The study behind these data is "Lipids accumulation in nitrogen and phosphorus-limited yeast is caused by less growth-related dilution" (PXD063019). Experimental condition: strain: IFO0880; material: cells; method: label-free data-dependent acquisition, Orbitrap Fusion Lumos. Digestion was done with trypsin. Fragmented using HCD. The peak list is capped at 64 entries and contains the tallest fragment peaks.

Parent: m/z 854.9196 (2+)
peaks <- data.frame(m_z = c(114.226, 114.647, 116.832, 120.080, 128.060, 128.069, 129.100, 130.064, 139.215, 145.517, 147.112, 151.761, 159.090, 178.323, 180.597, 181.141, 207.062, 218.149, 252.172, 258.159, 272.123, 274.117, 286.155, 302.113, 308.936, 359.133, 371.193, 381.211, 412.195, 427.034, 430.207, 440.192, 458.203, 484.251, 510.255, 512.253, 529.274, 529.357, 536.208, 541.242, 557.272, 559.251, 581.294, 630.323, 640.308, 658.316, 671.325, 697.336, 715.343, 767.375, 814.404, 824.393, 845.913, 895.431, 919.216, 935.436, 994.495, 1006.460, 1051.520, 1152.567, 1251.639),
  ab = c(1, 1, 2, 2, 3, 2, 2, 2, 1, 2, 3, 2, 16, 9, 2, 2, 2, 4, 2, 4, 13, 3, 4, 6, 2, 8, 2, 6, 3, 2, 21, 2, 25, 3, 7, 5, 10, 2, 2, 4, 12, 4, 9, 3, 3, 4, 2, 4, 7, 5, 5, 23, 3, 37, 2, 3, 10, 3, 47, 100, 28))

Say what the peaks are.
147.11 = y1, 218.15 = y2, 381.21 = y3, 510.26 = y4, 581.29 = y5, 767.38 = y6, 824.39 = y7, 895.43 = y8, 994.50 = y9, 1051.52 = y10, 1152.57 = y11, 1251.64 = y12, 272.12 = b3, 458.20 = b4, 557.27 = b5, 658.32 = b6, 715.34 = b7, 814.40 = b8, 440.19 = b4-H2O, 640.31 = b6-H2O, 697.34 = b7-H2O, 129.10 = a2, 430.21 = a4, 529.27 = a5, 630.32 = a6, 845.91 = parent-H2O^2+, 258.16 = WV-CO internal, 274.12 = DW-CO internal, 286.16 = WV internal, 302.11 = DW internal, 359.13 = GDW internal, 159.09 = immonium W

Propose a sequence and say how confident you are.
VGDWVTGVAGWAEYAK - high

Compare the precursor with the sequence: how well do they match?
The calculated value is m/z 854.9201, and the resulting error is -0.6 ppm.